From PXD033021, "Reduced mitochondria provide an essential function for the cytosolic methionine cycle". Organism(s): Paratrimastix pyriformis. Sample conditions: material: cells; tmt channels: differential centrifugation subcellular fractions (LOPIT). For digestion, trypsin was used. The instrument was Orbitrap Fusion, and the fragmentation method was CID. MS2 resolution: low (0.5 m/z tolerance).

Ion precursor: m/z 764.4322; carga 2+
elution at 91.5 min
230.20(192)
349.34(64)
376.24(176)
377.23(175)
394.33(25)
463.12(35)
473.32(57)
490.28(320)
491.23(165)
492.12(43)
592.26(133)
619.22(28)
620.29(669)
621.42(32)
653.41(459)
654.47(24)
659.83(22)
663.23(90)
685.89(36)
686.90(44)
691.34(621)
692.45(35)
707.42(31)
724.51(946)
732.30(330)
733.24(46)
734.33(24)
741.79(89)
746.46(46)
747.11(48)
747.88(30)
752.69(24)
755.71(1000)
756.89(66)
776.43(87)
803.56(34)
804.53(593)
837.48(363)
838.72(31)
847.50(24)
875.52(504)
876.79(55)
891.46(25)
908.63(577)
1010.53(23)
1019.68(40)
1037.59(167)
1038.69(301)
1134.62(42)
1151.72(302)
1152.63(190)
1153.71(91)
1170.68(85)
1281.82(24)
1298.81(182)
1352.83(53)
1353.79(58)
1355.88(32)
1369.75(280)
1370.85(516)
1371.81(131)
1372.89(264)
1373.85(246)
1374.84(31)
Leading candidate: [TMT6plex]-FNEAIAYNK[TMT6plex]
Certainty: confident
Mods: a TMT 6/10/11-plex tag on the N-terminus and a TMT 6/10/11-plex tag on K9
Elemental formula: C65[13C]8H112N14[15N]2O19
Precursor error: -0.0 ppm
Cleavages seen: 8 of 8
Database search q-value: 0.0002
Precursor neutral mass: 1526.850 Da
Peak annotations: 755.71: p-H2O++; 724.51: y4; 620.29: b3; 691.34: b4; 804.53: b5; 908.63: y6; 875.52: b6; 653.41: y3; 837.48: y5; 490.28: y2; 1151.72: y8; 1038.69: b7; 376.24: y1; 1037.59: y7; 592.26: a3; 776.43: a5; 349.34: a1; 1019.68: y7-H2O; 692.45: b4 isotope; 621.42: b3 isotope; 707.42: y4-NH3; 891.46: y6-NH3; 847.50: a6; 654.47: y3 isotope; 1010.53: a7